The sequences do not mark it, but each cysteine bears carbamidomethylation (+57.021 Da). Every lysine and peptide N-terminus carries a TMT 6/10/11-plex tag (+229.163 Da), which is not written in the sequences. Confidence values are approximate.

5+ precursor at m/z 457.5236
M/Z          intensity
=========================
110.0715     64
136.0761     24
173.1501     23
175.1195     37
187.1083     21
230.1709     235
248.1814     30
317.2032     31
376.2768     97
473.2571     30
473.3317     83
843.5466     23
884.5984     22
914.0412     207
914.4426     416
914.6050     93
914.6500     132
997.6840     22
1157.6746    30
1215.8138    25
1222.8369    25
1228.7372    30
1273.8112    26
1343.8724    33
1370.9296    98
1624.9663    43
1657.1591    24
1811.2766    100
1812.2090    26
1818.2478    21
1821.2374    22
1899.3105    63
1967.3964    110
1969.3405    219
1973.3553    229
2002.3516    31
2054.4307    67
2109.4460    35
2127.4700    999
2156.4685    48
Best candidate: SPLKIVKKPK
How sure: 0.90
Modifications: only the fixed ones
Elemental formula: C94[13C]20H200N19[15N]5O22
Calculated mass: 2282.5792 Da
Precursor error: +1.1 ppm
Share of listed intensity explained: 18%
Bonds covered: 5 of 9
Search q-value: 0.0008
Protein: Band 4.1-like protein 3 (EPB41L3, Q9Y2J2)
Taxon: Homo sapiens
Neutral mass: 2282.582 Da
Assignments: 230.17: tag ion, 1967.40: y_9, 1811.28: b_8, 376.28: y_1, 473.33: y_2, 317.20: b_1, 997.68: b_5, 884.60: b_4

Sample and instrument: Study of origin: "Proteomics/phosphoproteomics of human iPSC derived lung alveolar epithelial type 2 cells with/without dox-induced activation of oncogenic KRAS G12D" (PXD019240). The sample comes from Homo sapiens. Sample details: strain: iPSC line with NKX2-1 GFP and SFTPC tdTomato reporters; material: iPSC-derived alveolar epithelial type 2 cells; genotype: doxycycline-inducible KRAS G12D in AAVS1; extract: whole proteome; tmt mix: doxycycline vs vehicle. Peptides were produced with trypsin as the protease. Instrument of acquisition: Q Exactive HF-X. Processing: isotope clusters collapsed and converted to charge 1; other peaks left as measured.